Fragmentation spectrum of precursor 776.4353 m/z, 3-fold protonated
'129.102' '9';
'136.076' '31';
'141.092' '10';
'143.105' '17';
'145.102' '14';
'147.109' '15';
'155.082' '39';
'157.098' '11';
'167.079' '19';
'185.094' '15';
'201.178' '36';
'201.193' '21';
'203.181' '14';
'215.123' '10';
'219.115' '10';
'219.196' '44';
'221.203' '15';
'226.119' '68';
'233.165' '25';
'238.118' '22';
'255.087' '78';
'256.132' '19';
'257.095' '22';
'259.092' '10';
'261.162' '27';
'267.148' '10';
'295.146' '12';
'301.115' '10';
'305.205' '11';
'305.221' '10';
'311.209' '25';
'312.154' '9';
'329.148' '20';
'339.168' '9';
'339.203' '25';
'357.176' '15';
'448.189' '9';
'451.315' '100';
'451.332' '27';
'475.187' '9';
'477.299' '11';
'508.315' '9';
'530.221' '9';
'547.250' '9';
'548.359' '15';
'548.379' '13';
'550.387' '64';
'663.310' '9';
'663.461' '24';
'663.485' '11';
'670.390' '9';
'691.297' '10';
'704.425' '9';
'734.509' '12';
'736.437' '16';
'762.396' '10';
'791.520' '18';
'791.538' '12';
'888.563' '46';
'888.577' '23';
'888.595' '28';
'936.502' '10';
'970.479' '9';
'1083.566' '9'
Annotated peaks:
| m/z | ion |
|---|---|
| 136.076 | Y immonium |
| 226.119 | internal-PGA |
| 233.165 | a_2 |
| 238.118 | internal-PSA-H2O |
| 256.132 | internal-PSA |
| 261.162 | b_2 |
| 301.115 | internal-AND |
| 329.148 | internal-NDV |
| 339.203 | internal-PGAL |
| 357.176 | internal-PSAT |
| 451.315 | y_1 |
| 550.387 | y_2 |
| 663.461 | y_3 |
| 691.297 | b_6-NH3 |
| 734.509 | y_4 |
| 791.538 | y_5 |
| 888.577 | y_6 |
| 970.479 | b_8 |
| 1083.566 | b_9 |
Assignment: IFFANDVYLPSATPGALVK(+304.21)
Est. probability: 99%
Competing matches: nothing close
Elemental formula: C104[13C]7H171N24[15N]O29; Share of listed intensity explained: 41%; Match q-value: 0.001; Precursor neutral mass: 2326.284 Da; Stretches of unproven order: I1-F2, F3-Y8, P10-T13

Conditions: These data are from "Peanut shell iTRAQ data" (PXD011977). Organism of origin: Arachis hypogaea. Conditions of this sample: run type: fraction series; material: shell; extract: high-pH reversed-phase peptide fraction; itraq channels: mixed treatment conditions. The proteins underwent trypsin digestion. Data acquired on TripleTOF 5600.